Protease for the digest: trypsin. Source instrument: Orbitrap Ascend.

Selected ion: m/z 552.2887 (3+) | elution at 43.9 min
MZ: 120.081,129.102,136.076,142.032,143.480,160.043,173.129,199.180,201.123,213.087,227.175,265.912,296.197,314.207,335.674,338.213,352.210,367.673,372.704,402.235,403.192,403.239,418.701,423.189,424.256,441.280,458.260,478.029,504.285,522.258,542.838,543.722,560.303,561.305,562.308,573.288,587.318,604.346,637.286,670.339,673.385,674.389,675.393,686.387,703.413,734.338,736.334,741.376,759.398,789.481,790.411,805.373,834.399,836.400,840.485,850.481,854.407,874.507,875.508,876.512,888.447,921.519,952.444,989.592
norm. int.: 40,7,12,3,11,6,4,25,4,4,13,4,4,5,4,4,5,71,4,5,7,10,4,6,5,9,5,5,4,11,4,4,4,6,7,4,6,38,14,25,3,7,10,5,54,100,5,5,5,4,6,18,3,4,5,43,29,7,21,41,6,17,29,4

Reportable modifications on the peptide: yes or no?
Yes, it is modified: oxidation on M12.

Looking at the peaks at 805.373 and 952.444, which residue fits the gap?
Delta = 147.071; match: phenylalanine (F) (residue mass 147.068).

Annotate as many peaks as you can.
120.081 → Imm-F
129.102 → y1-H2O
136.076 → Imm-Y
213.087 → internal PD
296.197 → b3-NH3
335.674 → y6-CH4SO++
352.210 → b6++
367.673 → y6++
403.192 → y7++
423.189 → y3
424.256 → b4-NH3
441.280 → b4
458.260 → y4-CH4SO
522.258 → y4
573.288 → y5-CH4SO
587.318 → b5-NH3
604.346 → b5
637.286 → y5
670.339 → y6-CH4SO
686.387 → b6-NH3
703.413 → b6
734.338 → y6
741.376 → y7-CH4SO
805.373 → y7
850.481 → b7
888.447 → y8-CH4SO
921.519 → b8
952.444 → y8

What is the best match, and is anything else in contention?
- KAIQYVFAPDVM(ox)EK (very high, 99%)

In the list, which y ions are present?
y3, y4, y5, y6, y7 and y8.

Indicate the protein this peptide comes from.
Condensin complex subunit 1 (dpy-28, Q9U2M1), residues 229 to 242.

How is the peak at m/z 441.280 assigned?
m/z 441.280 is b4: the first 4 residues (KAIQ), charge 1+.

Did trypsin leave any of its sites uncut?
missed=1; after K1.